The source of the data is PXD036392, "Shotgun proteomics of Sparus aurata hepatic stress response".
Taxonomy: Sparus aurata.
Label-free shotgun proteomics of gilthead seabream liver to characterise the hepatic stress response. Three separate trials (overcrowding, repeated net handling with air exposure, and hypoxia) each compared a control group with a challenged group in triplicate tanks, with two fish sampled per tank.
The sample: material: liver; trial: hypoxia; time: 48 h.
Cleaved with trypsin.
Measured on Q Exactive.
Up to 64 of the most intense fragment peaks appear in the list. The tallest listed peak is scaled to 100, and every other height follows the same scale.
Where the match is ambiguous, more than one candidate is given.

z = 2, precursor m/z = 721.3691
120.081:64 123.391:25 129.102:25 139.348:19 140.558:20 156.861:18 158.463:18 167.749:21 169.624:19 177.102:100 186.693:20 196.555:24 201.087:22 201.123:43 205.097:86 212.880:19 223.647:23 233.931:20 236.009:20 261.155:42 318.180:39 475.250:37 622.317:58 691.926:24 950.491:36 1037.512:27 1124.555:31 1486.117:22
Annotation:
120.081: F immonium
129.102: y1-H2O
177.102: a2
201.123: internal IS
205.097: b2
261.155: y2
318.180: b3
475.250: y4
622.317: y5
950.491: y9
1124.555: y11
Proposed peptides:
- GFISSGTAVFVDNK (confidence 0.99)
Chemical formula: C65H100N16O21
Calculated mass: 1440.7249 Da
Precursor error: -0.9 ppm
Intensity explained: 61%
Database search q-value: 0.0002
Residues whose order the peaks leave open: G1-F2, G6-V9, V11-D12, N13-K14